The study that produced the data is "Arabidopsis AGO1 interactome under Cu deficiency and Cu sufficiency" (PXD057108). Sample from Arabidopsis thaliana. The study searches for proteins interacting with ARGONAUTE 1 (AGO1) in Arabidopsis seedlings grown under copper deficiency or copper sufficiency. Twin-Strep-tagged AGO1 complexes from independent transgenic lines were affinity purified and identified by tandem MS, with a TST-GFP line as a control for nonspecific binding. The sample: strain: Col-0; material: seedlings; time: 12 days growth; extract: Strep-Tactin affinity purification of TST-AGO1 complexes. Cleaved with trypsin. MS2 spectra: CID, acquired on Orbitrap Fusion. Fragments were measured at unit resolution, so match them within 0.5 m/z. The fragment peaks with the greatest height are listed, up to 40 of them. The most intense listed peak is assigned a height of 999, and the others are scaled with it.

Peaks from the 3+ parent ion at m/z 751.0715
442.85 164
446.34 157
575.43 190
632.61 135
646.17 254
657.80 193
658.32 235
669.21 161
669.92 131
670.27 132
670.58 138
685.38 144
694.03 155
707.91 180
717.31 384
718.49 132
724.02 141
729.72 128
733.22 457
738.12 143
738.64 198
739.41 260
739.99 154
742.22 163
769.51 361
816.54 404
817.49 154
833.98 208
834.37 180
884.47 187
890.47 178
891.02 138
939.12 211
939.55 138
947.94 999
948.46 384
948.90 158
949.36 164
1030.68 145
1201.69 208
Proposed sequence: (+42.01)-SNIDIEGILKELPNDGRTPK 90%
Bond coverage: 5 of 19; Measured neutral mass: 2250.193 Da; Residues whose order the peaks leave open: S1-I3, G7-P13, N14-K20
Ions assigned:
442.85 164 y8^2 or b8^2
446.34 157 n/a
575.43 190 n/a
632.61 135 y17^3
646.17 254 n/a
657.80 193 n/a
658.32 235 n/a
669.21 161 n/a
669.92 131 n/a
670.27 132 n/a
670.58 138 n/a
685.38 144 n/a
694.03 155 n/a
707.91 180 n/a
717.31 384 n/a
718.49 132 n/a
724.02 141 b13-H2O^2
729.72 128 n/a
733.22 457 b13^2
738.12 143 n/a
738.64 198 n/a
739.41 260 n/a
739.99 154 n/a
742.22 163 n/a
769.51 361 y14^2
816.54 404 n/a
817.49 154 n/a
833.98 208 y15^2
834.37 180 n/a
884.47 187 y8 or b8
890.47 178 y16^2
891.02 138 n/a
939.12 211 n/a
939.55 138 n/a
947.94 999 y17^2
948.46 384 n/a
948.90 158 n/a
949.36 164 n/a
1030.68 145 n/a
1201.69 208 n/a